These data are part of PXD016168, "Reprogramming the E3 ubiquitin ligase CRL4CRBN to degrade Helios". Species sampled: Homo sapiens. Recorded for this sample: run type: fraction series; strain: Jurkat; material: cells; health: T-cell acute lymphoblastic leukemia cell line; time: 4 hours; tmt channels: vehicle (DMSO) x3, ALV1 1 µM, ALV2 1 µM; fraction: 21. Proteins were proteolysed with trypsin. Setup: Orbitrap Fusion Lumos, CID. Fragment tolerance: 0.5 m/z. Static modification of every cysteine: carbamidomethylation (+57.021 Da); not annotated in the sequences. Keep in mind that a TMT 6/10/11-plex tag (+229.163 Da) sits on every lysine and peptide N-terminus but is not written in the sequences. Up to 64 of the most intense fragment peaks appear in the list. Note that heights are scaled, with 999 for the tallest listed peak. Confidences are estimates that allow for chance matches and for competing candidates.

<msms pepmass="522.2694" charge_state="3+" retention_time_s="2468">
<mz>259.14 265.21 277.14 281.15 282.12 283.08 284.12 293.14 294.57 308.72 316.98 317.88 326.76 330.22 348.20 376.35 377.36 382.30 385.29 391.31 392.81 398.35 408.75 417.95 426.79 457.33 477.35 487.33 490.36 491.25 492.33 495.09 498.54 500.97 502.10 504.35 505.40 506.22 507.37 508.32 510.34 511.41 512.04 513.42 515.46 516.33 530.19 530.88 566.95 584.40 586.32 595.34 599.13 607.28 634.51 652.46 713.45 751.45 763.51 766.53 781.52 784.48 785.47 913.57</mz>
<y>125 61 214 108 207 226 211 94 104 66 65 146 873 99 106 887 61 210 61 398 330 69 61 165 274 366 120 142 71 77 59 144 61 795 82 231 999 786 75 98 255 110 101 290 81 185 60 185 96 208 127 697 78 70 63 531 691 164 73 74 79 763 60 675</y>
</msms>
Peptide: PAGEEAEM[Oxidation]EK [near certain]
Mods: oxidation on M8
Elemental formula: C60[13C]8H111N13[15N]2O24S
Calculated mass: 1563.7856 Da
Explained intensity: 60%
Bonds covered: 7 of 9
Protein: CapZ-interacting protein (RCSD1, Q6JBY9)
Interpreted peaks: y1 +K (376.35), y2 +E (505.40), y3 +M[Oxidation] (652.46), y3^2 (326.76), y4 +E (781.52), y4^2 (391.31), y5^2 +A (426.79), y6^2 +E (491.25), b2 +PA (398.35), b5 +GEE (713.45), b6 +A (784.48), b6^2 (392.81), b7 +E (913.57), b7^2 (457.33), b8^2 +M[Oxidation] (530.88), b9^2 +E (595.34), y3-18 (634.51), y4-18 (763.51), y5-18^2 (417.95), b5-18^2 (348.20), b6-18 (766.53), b9-18^2 (586.32), b4 or y8^2 (584.40), precursor-18^3 (516.33), y1 isotope (377.36), b6 isotope (785.47)